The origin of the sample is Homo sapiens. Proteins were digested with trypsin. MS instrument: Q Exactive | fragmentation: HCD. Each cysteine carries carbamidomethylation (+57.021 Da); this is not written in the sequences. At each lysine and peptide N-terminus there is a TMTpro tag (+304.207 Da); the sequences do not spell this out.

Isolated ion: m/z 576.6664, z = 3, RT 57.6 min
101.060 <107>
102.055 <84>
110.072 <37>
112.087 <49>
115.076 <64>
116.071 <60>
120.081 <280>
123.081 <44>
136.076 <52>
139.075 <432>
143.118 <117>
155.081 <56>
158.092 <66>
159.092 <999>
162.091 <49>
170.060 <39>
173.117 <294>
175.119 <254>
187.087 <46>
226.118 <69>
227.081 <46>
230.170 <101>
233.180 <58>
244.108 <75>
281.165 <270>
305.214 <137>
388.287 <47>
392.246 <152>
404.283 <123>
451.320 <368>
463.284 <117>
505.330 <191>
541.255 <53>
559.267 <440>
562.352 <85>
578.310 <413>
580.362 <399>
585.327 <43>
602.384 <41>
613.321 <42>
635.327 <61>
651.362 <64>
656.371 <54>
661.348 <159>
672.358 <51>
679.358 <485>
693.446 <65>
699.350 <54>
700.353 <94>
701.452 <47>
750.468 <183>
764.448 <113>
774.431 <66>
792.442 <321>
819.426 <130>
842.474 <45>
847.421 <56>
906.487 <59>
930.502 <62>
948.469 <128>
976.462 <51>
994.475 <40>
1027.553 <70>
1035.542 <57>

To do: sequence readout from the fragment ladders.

Precursor m/z = 576.6664, charge = 3+, neutral mass = 1726.977 Da.

y series, read from the C-terminus, starting from water plus a proton (19.018):
y1 451.320: +432.302 = K(+304.21)
y2 580.362: +129.042 = possibly E
y3 693.446: +113.084 = L/I
y4 750.468: +57.022 = G
MH+ minus the last y ion: 977.52 = a gap of unknown composition

The b ions, taken from the N-terminus, build up from a proton (1.007):
b1 392.246: +391.239 = S with the terminal +304.21
b2 463.284: +71.038 = A
b3 578.310: +115.026 = D
b4 679.358: +101.048 = T
b5 792.442: +113.084 = L/I
b7 1035.542: +243.100 = a gap that fits D + Q, or E + N, or G + W (order open)
Final b -> MH+ less water: 674.43 = a gap of unknown composition

Given the precursor mass, the b ion at 792.442 and the y ion at 750.468 break bonds that are 186.08 apart: W

The steps fix SADTLWGL<129.042>K, where a mass stands for residues that they leave open. Any L could be I.

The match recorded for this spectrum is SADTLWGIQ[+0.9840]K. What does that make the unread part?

The gap of 129.042 is Q[+0.9840], calculated 129.043.
Its calculated mass is 1726.975 Da, and the precursor gives 1726.977.

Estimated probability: 99%
Explained peaks: 159.092 is imm(W); 244.108 is int. WG; 305.214 is intact tag; 392.246 is b1; 451.320 is y1; 463.284 is b2; 562.352 is y2-H2O; 578.310 is b3; 580.362 is y2; 651.362 is a4; 661.348 is b4-H2O; 679.358 is b4; 693.446 is y3; 750.468 is y4; 764.448 is a5; 774.431 is b5-H2O; 792.442 is b5; 1035.542 is b7